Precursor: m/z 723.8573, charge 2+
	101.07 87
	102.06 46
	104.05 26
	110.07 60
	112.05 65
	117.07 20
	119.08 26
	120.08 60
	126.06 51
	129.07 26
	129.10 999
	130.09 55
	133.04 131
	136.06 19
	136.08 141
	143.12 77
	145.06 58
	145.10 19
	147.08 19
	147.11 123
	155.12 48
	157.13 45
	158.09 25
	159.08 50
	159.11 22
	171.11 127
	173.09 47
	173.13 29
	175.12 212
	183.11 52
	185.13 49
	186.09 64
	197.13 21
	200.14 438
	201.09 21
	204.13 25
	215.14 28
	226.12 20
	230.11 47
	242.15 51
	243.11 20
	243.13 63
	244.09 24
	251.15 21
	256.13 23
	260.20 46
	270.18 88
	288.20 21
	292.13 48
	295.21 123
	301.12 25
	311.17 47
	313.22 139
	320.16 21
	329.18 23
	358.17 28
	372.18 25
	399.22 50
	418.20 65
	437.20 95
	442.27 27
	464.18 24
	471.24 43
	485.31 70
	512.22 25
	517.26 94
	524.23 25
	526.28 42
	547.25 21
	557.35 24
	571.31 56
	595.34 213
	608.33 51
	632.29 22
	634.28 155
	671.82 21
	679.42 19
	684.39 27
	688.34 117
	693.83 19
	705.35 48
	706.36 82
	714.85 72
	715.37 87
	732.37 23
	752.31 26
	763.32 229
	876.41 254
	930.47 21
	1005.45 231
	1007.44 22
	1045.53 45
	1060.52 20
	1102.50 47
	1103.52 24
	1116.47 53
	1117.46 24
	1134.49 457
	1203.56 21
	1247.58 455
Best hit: AKIEELESENER, very strong, 99%
Mods: none
Theoretical neutral mass: 1445.6998 Da
Explained intensity: 43%
Backbone bonds with an ion: 10 of 11
Identified fragments: 1134.49 y9+; 1247.58 y10+; 200.14 b2+; 876.41 y7+; 1005.45 y8+; 763.32 y6+; 175.12 y1+; 634.28 y5+; 313.22 b3+; 295.21 b3-H2O+; 688.34 y11++; 714.85 parent-H2O++; 418.20 y3+; 243.13 int(IE); 571.31 b5+; 1116.47 y9-H2O+; 183.11 b2-NH3+; 102.06 imm E; 215.14 int(IE-CO); 684.39 b6+; 442.27 b4+; 158.09 y1-NH3+; 372.18 int(IEE); 244.09 int(EN); 1117.46 y9-NH3+; 547.25 y4+

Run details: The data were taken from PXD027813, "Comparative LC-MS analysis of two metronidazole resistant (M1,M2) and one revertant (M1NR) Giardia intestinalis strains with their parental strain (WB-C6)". Organism of origin: Giardia lamblia ATCC 50803. Conditions of this sample: material: trophozoite cells; medium: TYI-S-33; strain: WB-C6; genotype: parental, metronidazole sensitive. Proteins were digested with trypsin. Instrument: Q Exactive Plus (fragmentation by HCD).